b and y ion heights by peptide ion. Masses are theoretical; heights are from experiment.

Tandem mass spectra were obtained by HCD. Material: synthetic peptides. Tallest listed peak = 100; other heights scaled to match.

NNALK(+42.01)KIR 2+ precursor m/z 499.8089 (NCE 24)
175.119 42 y1
229.093 75 b2
288.203 39 y2
300.130 77 b3
385.766 56 y6++
413.214 9 b4
416.298 32 y3
442.787 100 y7++
583.320 9 b5
586.404 57 y4
699.488 88 y5
770.525 98 y6
824.499 14 b7

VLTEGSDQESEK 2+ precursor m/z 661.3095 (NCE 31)
147.113 5 y1
213.160 48 b2
276.155 3 y2
314.207 12 b3
363.187 12 y3
492.230 8 y4
504.709 2 y9++
555.233 9 y10++
611.775 4 y11++
620.289 13 y5
735.316 11 y6
822.348 13 y7
879.369 85 y8
1008.412 38 y9
1109.459 100 y10
1222.543 8 y11

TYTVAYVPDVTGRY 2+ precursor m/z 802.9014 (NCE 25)
265.118 14 b2
338.182 1 y2
366.166 15 b3
395.204 2 y3
404.203 1 y7++
465.234 6 b4
496.251 4 y4
536.271 9 b5
595.320 4 y5
670.846 2 y12++
699.335 8 b6
710.347 1 y6
798.403 5 b7
807.400 100 y7
906.468 35 y8
1069.531 42 y9
1140.568 37 y10
1239.637 8 y11
1340.684 8 y12